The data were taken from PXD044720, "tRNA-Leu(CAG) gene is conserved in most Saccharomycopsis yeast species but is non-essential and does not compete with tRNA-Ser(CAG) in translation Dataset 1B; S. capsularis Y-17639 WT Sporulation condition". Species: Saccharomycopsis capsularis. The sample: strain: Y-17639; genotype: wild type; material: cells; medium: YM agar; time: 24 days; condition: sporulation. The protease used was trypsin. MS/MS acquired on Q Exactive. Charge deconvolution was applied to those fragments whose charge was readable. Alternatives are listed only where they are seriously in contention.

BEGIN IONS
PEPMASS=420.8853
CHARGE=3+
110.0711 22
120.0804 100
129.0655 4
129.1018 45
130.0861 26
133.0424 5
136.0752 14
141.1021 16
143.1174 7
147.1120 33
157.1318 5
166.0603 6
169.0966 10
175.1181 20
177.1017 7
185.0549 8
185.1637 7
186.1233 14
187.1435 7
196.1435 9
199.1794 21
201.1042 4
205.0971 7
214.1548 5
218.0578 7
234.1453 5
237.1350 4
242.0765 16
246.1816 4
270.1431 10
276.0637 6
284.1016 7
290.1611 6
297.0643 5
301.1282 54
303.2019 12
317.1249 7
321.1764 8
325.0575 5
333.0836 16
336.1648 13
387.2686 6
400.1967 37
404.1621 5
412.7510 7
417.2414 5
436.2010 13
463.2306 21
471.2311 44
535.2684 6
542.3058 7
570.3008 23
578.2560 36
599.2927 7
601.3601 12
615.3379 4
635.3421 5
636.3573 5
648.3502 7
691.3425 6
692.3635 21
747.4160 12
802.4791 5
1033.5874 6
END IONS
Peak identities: 147.1120: y1; 246.1816: y2; 303.2019: y3; 463.2306: y4; 578.2560: y5; 691.3425: y6; 301.1282: b2; 400.1967: b3; 471.2311: b4; 570.3008: b5; 129.1018: y1-H2O; 130.0861: y1-NH3; 542.3058: a5; 317.1249: int C(cam)GV; 333.0836: int DC(cam)G; 110.0711: imm H; 133.0424: imm C(cam); 136.0752: imm Y
Top candidate: YHVAVIDC(cam)GVK
Estimated probability: 0.99
Other possibilities: none found
Calculated monoisotopic mass: 1259.6332 Da
Bond coverage: 9 of 10
Protein match: Carbamoyl phosphate synthase arginine-specific small chain (DASC09_001260, A0AAV5QDS2)
Measured neutral mass: 1259.634 Da